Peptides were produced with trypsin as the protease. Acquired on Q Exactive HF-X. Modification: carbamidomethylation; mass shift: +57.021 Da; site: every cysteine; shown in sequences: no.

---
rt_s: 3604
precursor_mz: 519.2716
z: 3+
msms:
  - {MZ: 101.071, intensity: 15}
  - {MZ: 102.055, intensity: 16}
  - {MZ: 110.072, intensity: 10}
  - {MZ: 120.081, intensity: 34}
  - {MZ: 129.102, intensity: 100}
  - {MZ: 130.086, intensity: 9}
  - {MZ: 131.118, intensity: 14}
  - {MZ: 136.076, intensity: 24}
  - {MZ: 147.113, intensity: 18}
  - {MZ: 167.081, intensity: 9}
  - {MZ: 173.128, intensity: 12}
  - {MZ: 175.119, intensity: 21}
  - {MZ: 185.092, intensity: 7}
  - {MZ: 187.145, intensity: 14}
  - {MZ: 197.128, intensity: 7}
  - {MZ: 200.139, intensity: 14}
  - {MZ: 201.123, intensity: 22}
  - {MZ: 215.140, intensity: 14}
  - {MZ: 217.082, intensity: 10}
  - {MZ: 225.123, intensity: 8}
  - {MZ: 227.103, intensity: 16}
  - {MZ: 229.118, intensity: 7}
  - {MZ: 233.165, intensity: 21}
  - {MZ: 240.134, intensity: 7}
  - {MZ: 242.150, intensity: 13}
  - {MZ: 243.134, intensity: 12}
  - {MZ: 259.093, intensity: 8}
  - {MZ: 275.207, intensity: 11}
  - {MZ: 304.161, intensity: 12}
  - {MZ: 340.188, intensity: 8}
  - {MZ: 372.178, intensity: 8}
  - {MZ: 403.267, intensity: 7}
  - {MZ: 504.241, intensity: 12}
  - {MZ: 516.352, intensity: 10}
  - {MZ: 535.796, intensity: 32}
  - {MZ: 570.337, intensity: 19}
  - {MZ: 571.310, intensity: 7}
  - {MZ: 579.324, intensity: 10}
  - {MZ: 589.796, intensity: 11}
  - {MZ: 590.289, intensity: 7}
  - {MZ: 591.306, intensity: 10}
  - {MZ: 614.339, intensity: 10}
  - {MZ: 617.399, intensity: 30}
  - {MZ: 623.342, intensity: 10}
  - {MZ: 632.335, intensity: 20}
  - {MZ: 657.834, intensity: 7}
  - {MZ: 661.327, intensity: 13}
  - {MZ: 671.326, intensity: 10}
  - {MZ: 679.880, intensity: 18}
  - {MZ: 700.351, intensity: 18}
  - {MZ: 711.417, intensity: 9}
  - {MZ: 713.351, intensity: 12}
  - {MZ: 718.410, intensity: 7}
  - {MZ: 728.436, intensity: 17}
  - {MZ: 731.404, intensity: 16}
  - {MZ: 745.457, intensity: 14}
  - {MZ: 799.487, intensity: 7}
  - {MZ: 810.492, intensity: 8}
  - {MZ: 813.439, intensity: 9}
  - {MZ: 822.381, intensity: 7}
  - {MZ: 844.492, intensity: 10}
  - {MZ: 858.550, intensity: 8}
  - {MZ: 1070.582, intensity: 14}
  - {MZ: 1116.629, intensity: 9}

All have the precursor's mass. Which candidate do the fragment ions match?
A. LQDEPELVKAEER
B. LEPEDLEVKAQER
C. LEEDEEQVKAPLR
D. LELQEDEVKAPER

(A)
Matched b and y ions by option: 10 for A, 4 for B, 3 for C and 3 for D.

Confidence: 0.99
Annotated peaks: 175.119 [y1], 304.161 [y2], 504.241 [y4], 632.335 [y5], 731.404 [y6], 844.492 [y7], 1070.582 [y9], 535.796 [y9(2+)], 657.834 [y11(2+)], 242.150 [b2], 591.306 [y10-H2O(2+)], 713.351 [y12-NH3(2+)], 225.123 [b2-NH3], 340.188 [internal-PEL], 101.071 [immonium Q], 102.055 [immonium E]
Probable second peptide in the scan: AKIEEELQTLQKK, 3+, precursor 519.97. Ions: 147.113 [y1], 200.139 [b2], 275.207 [y2], 403.267 [y3], 516.352 [y4], 571.310 [b5], 617.399 [y5], 700.351 [b6], 745.457 [y6], 813.439 [b7], 1116.629 [y9]